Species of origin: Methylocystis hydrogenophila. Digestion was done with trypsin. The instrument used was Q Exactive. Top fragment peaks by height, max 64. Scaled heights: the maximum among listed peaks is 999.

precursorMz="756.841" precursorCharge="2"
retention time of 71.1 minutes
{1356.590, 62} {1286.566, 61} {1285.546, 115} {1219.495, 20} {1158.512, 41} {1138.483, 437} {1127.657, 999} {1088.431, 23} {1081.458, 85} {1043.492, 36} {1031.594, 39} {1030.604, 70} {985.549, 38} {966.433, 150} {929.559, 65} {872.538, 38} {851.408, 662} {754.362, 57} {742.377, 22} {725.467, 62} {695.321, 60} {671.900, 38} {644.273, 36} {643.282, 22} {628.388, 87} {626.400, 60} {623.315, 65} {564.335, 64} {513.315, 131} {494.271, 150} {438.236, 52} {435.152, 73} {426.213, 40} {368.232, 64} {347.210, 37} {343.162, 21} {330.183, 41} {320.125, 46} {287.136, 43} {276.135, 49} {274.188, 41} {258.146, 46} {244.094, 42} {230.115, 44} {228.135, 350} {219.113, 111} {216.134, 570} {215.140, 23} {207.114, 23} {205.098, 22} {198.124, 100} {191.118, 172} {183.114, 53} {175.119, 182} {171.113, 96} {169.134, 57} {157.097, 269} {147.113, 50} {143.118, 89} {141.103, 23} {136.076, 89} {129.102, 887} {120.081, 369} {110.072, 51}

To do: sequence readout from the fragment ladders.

The precursor ion at m/z 756.841 carries charge 2+, so its neutral mass is 1511.667 Da.

y ions read from the C-terminal end; the starting point is water plus a proton (19.018):
y1 175.119: +156.101 = R
y2 274.188: +99.069 = V
y4 494.271: +220.083 = possibly G + Y
y5 623.315: +129.044 = E
y6 754.362: +131.047 = M
y7 851.408: +97.046 = P
y8 966.433: +115.025 = D
y9 1081.458: +115.025 = D
y10 1138.483: +57.025 = G
y11 1285.546: +147.063 = F
y12 1356.590: +71.044 = A
Taking the last y ion from MH+ leaves 156.08 = possibly R, or G + V

From a start of one proton (1.007), the b ions read from the N-terminal end:
b? 157.097: +156.090 = possibly R, or G + V
b? 228.135: +71.038 = A

That gives [156.090 Da]AFGDDPME[220.083 Da]VR; these steps do not settle the rest.

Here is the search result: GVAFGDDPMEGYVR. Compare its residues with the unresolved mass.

156.090: GV, 156.090 by calculation
220.083: GY, 220.085 by calculation
The whole peptide comes to 1511.671 Da, against 1511.667 measured.

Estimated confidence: 99%
Peak labels: immonium F at 120.081, a(2) at 129.102, immonium Y at 136.076, int(VA-CO) at 143.118, b(2) at 157.097, int(VA) at 171.113, y(1) at 175.119, int(AF-CO) at 191.118, int(FG) at 205.098, int(AF) at 219.113, b(3) at 228.135, y(2) at 274.188, int(AFG) at 276.135, int(FGD) at 320.125, y(7)²⁺ at 426.213, int(FGDD) at 435.152, y(4) at 494.271, y(5) at 623.315, y(11)²⁺ at 643.282, b(7)-H2O at 644.273, y(6) at 754.362, y(7) at 851.408, y(8) at 966.433, y(9) at 1081.458, y(10) at 1138.483, y(11) at 1285.546, y(12) at 1356.590